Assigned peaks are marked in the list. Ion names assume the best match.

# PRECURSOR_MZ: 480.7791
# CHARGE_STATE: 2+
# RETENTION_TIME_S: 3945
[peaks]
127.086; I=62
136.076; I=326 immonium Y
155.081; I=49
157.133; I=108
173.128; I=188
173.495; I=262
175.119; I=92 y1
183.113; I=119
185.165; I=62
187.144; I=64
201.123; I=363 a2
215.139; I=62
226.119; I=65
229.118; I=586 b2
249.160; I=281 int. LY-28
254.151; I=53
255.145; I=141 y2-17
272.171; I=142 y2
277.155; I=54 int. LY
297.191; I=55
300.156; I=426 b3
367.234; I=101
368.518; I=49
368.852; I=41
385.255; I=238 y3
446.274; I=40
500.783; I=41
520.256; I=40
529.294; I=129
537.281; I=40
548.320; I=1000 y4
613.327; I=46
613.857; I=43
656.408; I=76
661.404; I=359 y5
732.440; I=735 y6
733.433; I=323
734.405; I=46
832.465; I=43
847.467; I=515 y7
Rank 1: IDALYLPR
Probability: 0.99
Mods: none
Share of listed intensity explained: 70%
Bond coverage: 7 of 7
Residues the ladder does not order: none

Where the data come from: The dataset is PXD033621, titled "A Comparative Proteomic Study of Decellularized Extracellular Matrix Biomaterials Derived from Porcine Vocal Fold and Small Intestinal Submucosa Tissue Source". Sample source (organism): Sus scrofa. Sample conditions: material: vocal fold; treatment: native (not decellularized). Protein cleavage by trypsin. MS used: Orbitrap Fusion.